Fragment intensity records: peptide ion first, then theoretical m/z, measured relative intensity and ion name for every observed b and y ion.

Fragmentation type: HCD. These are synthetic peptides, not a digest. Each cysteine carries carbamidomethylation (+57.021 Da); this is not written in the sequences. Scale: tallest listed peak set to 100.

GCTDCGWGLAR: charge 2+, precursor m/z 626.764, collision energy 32
(175.119; 19) [y1]
(218.059; 45) [b2]
(246.156; 27) [y2]
(319.107; 6) [b3]
(359.240; 8) [y3]
(410.200; 9) [y7++]
(416.262; 67) [y4]
(434.134; 6) [b4]
(467.714; 2) [y8++]
(518.237; 4) [y9++]
(594.165; 2) [b5]
(598.253; 3) [y10++]
(602.341; 27) [y5]
(659.362; 81) [y6]
(819.393; 77) [y7]
(837.265; 2) [b7]
(934.420; 68) [y8]
(1035.468; 100) [y9]

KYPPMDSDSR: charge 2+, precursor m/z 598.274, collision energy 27
(262.151; 14) [y2]
(292.166; 7) [b2]
(389.218; 1) [b3]
(404.169; 4) [y7++]
(452.695; 100) [y8++]
(464.210; 2) [y4]
(534.227; 4) [y9++]
(807.330; 11) [y7]
(904.383; 31) [y8]
(934.398; 4) [b8]
(1067.446; 5) [y9]

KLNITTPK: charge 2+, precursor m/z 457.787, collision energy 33
(147.113; 42) [y1]
(242.186; 7) [b2]
(244.166; 100) [y2]
(345.213; 16) [y3]
(356.229; 4) [b3]
(446.261; 14) [y4]
(469.313; 5) [b4]
(559.345; 12) [y5]
(570.361; 3) [b5]
(671.409; 16) [b6]
(673.388; 53) [y6]
(768.461; 5) [b7]
(786.472; 45) [y7]

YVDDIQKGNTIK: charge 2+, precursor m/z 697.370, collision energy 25
(147.113; 25) [y1]
(263.139; 50) [b2]
(493.193; 25) [b4]
(508.790; 25) [y9++]
(532.309; 25) [y5]
(566.304; 100) [y10++]
(615.838; 25) [y11++]
(788.462; 50) [y7]
(1131.600; 75) [y10]

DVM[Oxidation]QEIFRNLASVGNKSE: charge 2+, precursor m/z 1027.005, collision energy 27
(363.187; 25) [y3]
(477.230; 8) [y4]
(534.252; 50) [y5]
(619.239; 17) [b5]
(633.320; 17) [y6]
(720.352; 33) [y7]
(791.389; 17) [y8]
(919.957; 17) [y16++]
(953.478; 42) [b17++]
(969.491; 25) [y17++]
(1018.516; 100) [y10]
(1333.657; 17) [b11]
(1519.757; 8) [b13]

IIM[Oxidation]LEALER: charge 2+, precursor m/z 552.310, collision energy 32
(175.119; 12) [y1]
(227.175; 32) [b2]
(304.162; 5) [y2]
(374.211; 28) [b3]
(417.246; 8) [y3]
(439.226; 14) [y7++]
(488.283; 35) [y4]
(495.768; 13) [y8++]
(617.325; 56) [y5]
(730.409; 95) [y6]
(877.445; 100) [y7]
(990.529; 9) [y8]